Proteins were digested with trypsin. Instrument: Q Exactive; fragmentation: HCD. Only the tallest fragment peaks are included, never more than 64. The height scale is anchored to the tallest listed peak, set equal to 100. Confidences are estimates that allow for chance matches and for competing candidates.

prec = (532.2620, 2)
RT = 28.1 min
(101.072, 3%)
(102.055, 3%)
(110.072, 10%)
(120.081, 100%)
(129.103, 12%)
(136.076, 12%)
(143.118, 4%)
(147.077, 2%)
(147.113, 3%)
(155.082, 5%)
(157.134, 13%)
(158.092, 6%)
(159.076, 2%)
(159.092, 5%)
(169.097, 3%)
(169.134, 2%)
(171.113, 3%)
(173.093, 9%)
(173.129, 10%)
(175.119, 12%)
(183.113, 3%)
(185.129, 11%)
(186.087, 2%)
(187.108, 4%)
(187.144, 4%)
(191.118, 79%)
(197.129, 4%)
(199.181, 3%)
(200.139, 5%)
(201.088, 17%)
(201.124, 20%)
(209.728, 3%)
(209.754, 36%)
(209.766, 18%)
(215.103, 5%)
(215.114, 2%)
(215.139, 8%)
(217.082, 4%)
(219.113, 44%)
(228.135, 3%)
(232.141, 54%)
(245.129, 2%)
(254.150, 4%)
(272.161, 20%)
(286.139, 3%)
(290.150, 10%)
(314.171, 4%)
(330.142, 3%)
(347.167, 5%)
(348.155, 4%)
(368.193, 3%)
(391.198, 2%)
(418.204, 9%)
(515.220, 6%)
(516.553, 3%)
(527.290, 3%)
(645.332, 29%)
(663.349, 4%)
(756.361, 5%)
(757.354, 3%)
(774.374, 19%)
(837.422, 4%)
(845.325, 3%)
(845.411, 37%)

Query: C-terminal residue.
Arginine, R.

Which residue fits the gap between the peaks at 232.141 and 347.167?
Gap: 115.026 | Match: aspartate (D) | Residue mass: 115.027

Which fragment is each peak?
102.055 -> imm E, 120.081 -> imm F, 158.092 -> y1-NH3, 173.093 -> int. AE-CO, 175.119 -> y1, 186.087 -> int. NA, 191.118 -> a2, 200.139 -> int. LN-CO, 201.088 -> int. AE, 215.114 -> y2-NH3, 219.113 -> b2, 228.135 -> int. LN, 232.141 -> y2, 290.150 -> b3, 314.171 -> int. AEL, 330.142 -> y3-NH3, 347.167 -> y3, 348.155 -> int. FAE, 418.204 -> y4, 515.220 -> y5-NH3, 645.332 -> y6, 756.361 -> y7-H2O, 757.354 -> y7-NH3, 774.374 -> y7, 845.411 -> y8

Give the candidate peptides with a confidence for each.
AFAELNADGR [99%]

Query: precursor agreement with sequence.
A theoretical m/z of 532.2620 puts the error at 0.0 ppm.